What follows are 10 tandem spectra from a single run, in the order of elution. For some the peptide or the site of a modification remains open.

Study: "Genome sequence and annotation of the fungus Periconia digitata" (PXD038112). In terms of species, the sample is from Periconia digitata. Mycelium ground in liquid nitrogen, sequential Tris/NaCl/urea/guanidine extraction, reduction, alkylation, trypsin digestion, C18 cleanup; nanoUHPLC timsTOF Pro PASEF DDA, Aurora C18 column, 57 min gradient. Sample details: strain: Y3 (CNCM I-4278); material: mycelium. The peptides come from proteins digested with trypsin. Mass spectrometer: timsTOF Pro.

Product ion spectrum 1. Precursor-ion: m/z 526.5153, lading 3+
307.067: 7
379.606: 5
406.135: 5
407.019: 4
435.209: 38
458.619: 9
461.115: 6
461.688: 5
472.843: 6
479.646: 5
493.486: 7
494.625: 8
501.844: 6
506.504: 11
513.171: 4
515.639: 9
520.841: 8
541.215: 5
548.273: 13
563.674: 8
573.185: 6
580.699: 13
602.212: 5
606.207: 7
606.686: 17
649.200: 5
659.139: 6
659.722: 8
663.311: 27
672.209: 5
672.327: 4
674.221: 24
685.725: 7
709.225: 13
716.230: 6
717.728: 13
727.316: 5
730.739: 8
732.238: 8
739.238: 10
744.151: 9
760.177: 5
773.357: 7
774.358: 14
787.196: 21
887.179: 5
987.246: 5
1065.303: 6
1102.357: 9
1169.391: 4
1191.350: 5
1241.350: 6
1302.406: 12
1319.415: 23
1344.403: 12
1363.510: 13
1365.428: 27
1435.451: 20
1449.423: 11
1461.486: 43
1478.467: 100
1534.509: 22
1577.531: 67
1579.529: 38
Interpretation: VDC[+57.0215]TEEQDLC[+57.0215]QK, carrying an iron(III) ion in place of three protons (+52.911 Da) at an undetermined site
ID confidence: 40%
Other contenders: none of these, 60%
Neutral mass: 1576.524 Da
Peak assignments: 435.209 -> y3+; 520.841 -> precursor-NH3+++; 602.212 -> y9++; 663.311 -> y5+; 730.739 -> y11-H2O++; 773.357 -> y6-H2O+; 774.358 -> y6-NH3+; 1102.357 -> y8+; 1478.467 -> y11+; 1577.531 -> precursor+

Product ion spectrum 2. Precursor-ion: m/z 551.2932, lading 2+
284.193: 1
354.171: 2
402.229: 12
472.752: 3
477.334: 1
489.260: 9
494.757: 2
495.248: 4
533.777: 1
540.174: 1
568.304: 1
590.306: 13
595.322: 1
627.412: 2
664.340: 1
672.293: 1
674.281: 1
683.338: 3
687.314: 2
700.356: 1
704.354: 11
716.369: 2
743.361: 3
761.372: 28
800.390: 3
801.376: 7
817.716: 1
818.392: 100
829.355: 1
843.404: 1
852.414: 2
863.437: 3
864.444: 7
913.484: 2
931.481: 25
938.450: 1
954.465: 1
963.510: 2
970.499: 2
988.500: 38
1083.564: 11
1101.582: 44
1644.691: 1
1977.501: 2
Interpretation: LGLGGNTSPSAK
ID confidence: 99%
Other contenders: -
Protein: 60S acidic ribosomal protein P2 (PDIGIT_LOCUS2329, A0A9W4U5P8)
Neutral mass: 1100.572 Da
Residues whose order the peaks leave open: P9-K12
Peak assignments: 284.193 -> b3+; 402.229 -> y4+; 489.260 -> y5+; 494.757 -> y11++; 495.248 -> b6-NH3+; 590.306 -> y6+; 595.322 -> b7-H2O+; 683.338 -> b8-NH3+; 687.314 -> y7-NH3+; 700.356 -> b8+; 704.354 -> y7+; 743.361 -> y8-H2O+; 761.372 -> y8+; 800.390 -> y9-H2O+; 801.376 -> y9-NH3+; 818.392 -> y9+; 913.484 -> y10-H2O+; 931.481 -> y10+; 938.450 -> b11-NH3+; 970.499 -> y11-H2O+; 988.500 -> y11+; 1101.582 -> precursor+

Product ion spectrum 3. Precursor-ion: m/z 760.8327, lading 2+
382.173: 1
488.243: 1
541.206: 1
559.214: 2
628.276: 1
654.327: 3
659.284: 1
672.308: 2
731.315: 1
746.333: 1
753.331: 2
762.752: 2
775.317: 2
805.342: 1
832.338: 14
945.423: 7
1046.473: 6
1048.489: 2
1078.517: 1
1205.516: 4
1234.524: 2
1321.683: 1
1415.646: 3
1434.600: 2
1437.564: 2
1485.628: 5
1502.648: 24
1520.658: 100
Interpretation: QGTGMTLGGDDEPSR
ID confidence: 90%
Other contenders: -
Protein: Uncharacterized protein (PDIGIT_LOCUS2632, A0A9W4U757)
Neutral mass: 1519.651 Da
Residues whose order the peaks leave open: Q1-T3, G4-M5, G9-D11, E12-R15
Peak assignments: 488.243 -> y4+; 559.214 -> b6-NH3+; 659.284 -> y13-H2O++; 775.317 -> y7+; 832.338 -> y8+; 945.423 -> y9+; 1046.473 -> y10+; 1234.524 -> y12+; 1520.658 -> precursor+

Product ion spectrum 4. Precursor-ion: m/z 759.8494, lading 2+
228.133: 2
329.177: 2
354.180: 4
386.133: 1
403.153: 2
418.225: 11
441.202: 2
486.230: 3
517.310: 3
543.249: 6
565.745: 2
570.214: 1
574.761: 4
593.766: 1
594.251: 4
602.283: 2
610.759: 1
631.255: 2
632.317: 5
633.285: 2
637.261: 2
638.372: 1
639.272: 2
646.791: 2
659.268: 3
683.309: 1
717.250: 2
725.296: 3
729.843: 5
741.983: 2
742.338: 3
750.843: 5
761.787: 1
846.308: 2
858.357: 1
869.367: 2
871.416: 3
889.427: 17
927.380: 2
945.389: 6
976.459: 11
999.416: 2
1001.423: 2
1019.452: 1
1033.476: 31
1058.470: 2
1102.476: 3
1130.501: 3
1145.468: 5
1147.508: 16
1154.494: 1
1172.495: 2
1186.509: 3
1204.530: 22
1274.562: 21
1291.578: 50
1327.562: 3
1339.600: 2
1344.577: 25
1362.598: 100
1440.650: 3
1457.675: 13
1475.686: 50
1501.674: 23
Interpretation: [+43.0058]-IASGNGSEQDVAEAK
ID confidence: 85%
Other contenders: none of these, 15%
Protein: ATP synthase subunit delta, mitochondrial (PDIGIT_LOCUS7522, A0A9W4XVF5)
Neutral mass: 1517.684 Da
Residues whose order the peaks leave open: E8-Q9, D10-V11, E13-K15
Peak assignments: 228.133 -> b2+; 329.177 -> y3-H2O+; 354.180 -> b4-H2O+; 418.225 -> y4+; 486.230 -> b5+; 543.249 -> b6+; 565.745 -> y11-NH3++; 593.766 -> y12-H2O++; 594.251 -> y12-NH3++; 632.317 -> y6+; 750.843 -> precursor-H2O++; 869.367 -> b9-H2O+; 871.416 -> y8-H2O+; 889.427 -> y8+; 976.459 -> y9+; 1033.476 -> y10+; 1130.501 -> y11-NH3+; 1147.508 -> y11+; 1154.494 -> b12-H2O+; 1172.495 -> b12+; 1186.509 -> y12-H2O+; 1204.530 -> y12+; 1274.562 -> y13-NH3+; 1291.578 -> y13+; 1344.577 -> y14-H2O+; 1362.598 -> y14+

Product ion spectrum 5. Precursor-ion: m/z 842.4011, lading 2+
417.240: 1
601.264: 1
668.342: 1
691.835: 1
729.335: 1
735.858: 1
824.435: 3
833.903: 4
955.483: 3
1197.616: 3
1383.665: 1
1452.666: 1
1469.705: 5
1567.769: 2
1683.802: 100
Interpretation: DVSGELQMGVNHGVNK
ID confidence: 90%
Other contenders: -
Protein: Endoplasmic reticulum-Golgi intermediate compartment protein (PDIGIT_LOCUS5512, A0A9W4UCJ8)
Neutral mass: 1682.788 Da
Residues whose order the peaks leave open: D1-V2, G4-Q7, G9-V10, N11-H12, G13-K16
Peak assignments: 417.240 -> y4+; 668.342 -> y6+; 691.835 -> y13++; 729.335 -> b7+; 824.435 -> y8+; 833.903 -> precursor-NH3++; 955.483 -> y9+; 1452.666 -> y14-NH3+; 1469.705 -> y14+; 1683.802 -> precursor+

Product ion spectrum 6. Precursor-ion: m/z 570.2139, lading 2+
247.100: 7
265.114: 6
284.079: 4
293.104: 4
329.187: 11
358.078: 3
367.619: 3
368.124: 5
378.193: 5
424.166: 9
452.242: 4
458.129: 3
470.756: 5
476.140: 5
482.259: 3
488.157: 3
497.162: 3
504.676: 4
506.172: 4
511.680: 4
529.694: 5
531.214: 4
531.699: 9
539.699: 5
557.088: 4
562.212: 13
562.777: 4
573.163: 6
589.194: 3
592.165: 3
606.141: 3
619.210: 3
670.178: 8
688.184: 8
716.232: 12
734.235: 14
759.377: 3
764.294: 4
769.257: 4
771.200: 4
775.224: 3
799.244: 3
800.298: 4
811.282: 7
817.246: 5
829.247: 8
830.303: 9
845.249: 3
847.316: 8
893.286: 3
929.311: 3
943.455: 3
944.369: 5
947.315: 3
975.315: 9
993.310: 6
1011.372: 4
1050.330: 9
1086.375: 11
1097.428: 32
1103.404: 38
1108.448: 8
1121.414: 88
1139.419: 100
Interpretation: EYLDNSAFK and an iron(III) ion in place of three protons (+52.911 Da), position not fixed by the fragments
ID confidence: 90%
Other contenders: -
Protein: Mitochondrial glyco protein (PDIGIT_LOCUS12127, A0A9W4XSG3)
Neutral mass: 1138.413 Da
Peak assignments: 265.114 -> a2+; 367.619 -> y6++; 424.166 -> y7++; 452.242 -> y4+; 670.178 -> b5-H2O+; 688.184 -> b5+; 716.232 -> y6-H2O+; 734.235 -> y6+; 775.224 -> b6+; 830.303 -> y7-NH3+; 847.316 -> y7+; 975.315 -> b8-H2O+; 993.310 -> b8+; 1139.419 -> precursor+

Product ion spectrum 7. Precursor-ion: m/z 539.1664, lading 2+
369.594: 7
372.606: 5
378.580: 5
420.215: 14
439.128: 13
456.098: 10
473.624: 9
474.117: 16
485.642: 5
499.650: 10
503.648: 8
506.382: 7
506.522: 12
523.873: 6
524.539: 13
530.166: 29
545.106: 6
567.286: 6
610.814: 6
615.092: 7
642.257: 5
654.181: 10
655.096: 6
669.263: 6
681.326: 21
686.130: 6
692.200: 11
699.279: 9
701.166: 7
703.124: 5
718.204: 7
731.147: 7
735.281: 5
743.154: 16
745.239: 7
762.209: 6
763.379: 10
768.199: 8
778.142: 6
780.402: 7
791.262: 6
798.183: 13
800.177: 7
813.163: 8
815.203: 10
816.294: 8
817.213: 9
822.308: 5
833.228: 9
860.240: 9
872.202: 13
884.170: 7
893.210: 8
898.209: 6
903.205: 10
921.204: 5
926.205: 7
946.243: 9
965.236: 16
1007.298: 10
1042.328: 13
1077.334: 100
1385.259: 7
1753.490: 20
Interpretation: AEDTEMSEL + an iron(III) ion in place of three protons (+52.911 Da) (site open)
ID confidence: 40%
Other contenders: none of these, 60%
Neutral mass: 1076.318 Da
Peak assignments: 530.166 -> precursor-H2O++; 762.209 -> y6+; 946.243 -> b8+

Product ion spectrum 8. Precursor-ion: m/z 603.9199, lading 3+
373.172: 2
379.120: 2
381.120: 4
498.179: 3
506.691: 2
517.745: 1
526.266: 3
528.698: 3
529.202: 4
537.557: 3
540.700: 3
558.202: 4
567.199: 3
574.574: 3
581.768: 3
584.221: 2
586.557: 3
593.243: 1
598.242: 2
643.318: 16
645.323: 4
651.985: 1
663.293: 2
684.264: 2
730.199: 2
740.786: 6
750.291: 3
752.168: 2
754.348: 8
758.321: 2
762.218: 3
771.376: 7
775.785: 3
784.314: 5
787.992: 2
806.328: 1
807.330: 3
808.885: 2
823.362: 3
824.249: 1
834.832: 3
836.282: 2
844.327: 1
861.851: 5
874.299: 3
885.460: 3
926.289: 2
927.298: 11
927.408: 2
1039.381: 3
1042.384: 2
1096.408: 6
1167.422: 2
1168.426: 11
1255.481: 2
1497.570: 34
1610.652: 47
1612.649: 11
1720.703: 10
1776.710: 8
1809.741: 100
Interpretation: AQLMDEQGLQPNGMPK with an iron(III) ion in place of three protons (+52.911 Da) (unlocalised)
ID confidence: 30%
Other contenders: none of these, 70%
Neutral mass: 1808.738 Da
Peak assignments: 537.557 -> y14+++; 598.242 -> precursor-NH3+++; 643.318 -> y6+; 740.786 -> y13-NH3++; 754.348 -> y7-NH3+; 771.376 -> y7+; 926.289 -> b8+; 1039.381 -> b9+; 1167.422 -> b10+; 1497.570 -> y13+; 1610.652 -> y14+; 1720.703 -> y15-H2O+; 1809.741 -> precursor+

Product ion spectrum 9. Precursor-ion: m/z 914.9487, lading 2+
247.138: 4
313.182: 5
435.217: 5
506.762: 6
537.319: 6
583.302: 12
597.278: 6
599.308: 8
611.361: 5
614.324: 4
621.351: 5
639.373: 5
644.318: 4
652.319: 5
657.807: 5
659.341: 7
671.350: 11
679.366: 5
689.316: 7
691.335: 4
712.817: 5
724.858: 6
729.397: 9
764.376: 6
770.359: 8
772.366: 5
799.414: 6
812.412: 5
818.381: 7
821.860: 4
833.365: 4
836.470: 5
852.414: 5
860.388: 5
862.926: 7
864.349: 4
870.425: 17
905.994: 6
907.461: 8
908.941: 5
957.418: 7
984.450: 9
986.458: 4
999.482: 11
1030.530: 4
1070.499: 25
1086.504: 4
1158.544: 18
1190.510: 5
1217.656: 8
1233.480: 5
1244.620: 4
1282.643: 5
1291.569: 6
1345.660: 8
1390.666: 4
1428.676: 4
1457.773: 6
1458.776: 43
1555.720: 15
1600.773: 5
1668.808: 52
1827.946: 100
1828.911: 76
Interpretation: IEDLNSQAQASAAQQLAA
ID confidence: 70%
Other contenders: none of these, 30%
Neutral mass: 1827.883 Da
Peak assignments: 812.412 -> y9-H2O+; 999.482 -> b9+; 1070.499 -> b10+; 1244.620 -> y13+; 1555.720 -> b15+; 1668.808 -> b16+

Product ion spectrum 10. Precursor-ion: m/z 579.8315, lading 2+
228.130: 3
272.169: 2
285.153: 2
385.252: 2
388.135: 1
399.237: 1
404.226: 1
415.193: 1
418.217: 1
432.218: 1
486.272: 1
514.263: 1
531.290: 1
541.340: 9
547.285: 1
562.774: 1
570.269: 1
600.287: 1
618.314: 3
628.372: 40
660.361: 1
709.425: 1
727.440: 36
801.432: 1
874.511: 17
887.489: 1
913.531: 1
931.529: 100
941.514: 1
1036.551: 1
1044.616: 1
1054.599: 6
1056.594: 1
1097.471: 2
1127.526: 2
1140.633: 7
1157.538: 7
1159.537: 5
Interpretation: NIGFVSGVIPR
ID confidence: 99%
Other contenders: -
Protein: V-type proton ATPase subunit a (PDIGIT_LOCUS3810, A0A9W4U7K6)
Neutral mass: 1157.648 Da
Residues whose order the peaks leave open: G7-V8, P10-R11
Peak assignments: 228.130 -> b2+; 272.169 -> y2+; 285.153 -> b3+; 385.252 -> y3+; 404.226 -> a4+; 415.193 -> b4-NH3+; 432.218 -> b4+; 514.263 -> b5-NH3+; 531.290 -> b5+; 541.340 -> y5+; 618.314 -> b6+; 628.372 -> y6+; 709.425 -> y7-H2O+; 727.440 -> y7+; 874.511 -> y8+; 887.489 -> b9+; 931.529 -> y9+; 1044.616 -> y10+